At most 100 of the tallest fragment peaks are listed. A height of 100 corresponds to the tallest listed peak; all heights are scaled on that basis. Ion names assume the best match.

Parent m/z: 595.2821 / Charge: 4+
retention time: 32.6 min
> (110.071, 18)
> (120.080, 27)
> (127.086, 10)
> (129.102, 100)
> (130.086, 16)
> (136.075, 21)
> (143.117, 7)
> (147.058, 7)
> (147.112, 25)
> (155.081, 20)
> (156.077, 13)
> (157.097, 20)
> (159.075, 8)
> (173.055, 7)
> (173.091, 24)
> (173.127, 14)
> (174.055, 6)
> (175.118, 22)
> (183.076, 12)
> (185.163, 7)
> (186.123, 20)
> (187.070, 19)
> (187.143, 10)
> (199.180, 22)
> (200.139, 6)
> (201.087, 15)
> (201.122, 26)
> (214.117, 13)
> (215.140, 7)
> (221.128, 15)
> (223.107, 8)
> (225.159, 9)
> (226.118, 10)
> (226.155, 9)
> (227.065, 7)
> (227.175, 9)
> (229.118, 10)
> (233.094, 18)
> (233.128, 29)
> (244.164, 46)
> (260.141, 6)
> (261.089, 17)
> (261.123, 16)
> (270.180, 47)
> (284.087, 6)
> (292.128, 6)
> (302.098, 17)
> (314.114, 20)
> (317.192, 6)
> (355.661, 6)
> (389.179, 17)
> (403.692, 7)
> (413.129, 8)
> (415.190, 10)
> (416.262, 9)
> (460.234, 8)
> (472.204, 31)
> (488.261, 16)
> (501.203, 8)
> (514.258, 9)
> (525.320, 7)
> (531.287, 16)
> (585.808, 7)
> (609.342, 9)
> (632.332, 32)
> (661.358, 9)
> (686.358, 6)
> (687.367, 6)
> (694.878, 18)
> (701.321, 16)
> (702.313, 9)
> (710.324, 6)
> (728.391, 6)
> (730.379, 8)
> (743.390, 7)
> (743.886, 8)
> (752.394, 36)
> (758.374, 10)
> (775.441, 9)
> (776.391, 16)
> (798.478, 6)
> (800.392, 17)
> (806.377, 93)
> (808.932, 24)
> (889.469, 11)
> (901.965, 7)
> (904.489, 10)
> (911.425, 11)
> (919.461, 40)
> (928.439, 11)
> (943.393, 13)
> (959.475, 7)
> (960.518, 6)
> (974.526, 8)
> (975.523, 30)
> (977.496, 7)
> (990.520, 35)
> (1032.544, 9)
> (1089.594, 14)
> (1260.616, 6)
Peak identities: 129.10: y1-18; 130.09: y1-17; 147.11: y1; 173.09: a2; 183.08: b2-18; 201.09: b2; 221.13: y5^3+; 226.16: y2-18; 244.16: y2; 284.09: int(EDG-18); 302.10: int(EDG); 314.11: b3-18; 415.19: int(DGNK); 609.34: y10^2+; 661.36: y5; 686.36: y12-17^2+; 694.88: y12^2+; 743.39: y13-18^2+; 743.89: y13-17^2+; 752.39: y13^2+; 758.37: y6-18; 776.39: y6; 808.93: y14^2+; 889.47: y7; 901.97: y16^2+; 959.48: y17^2+; 990.52: y8; 1089.59: y9
Sequence: EAMEDGEIDGNKVTLDW(+31.99)AKPK
ID confidence: good
Calculated monoisotopic mass: 2377.1108 Da | Error: -4.8 ppm | Share of listed intensity explained: 34% | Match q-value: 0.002 | Protein match: Nucleolin (NCL, P19338) | Protein positions: 628-648 | Residues the ladder does not order: E1-A2, M3-E4, G6-E7, G10-N11, W17-K19

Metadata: The origin of the sample is Homo sapiens. The study looks for interaction partners that may mediate oncogenesis driven by the FGFR3-TACC3 fusion in lung cancer. FLAG immunoprecipitates from A549 cells expressing FGFR3 or one of two FGFR3-TACC3 fusion variants (FTS, FTL) were analysed by label-free quantitative proteomics. Sample conditions: strain: A549; material: cell lysate immunoprecipitate; extract: anti-FLAG immunoprecipitation. Digestion protease: trypsin. Fragment spectra were generated by HCD and measured on Orbitrap Exploris 480.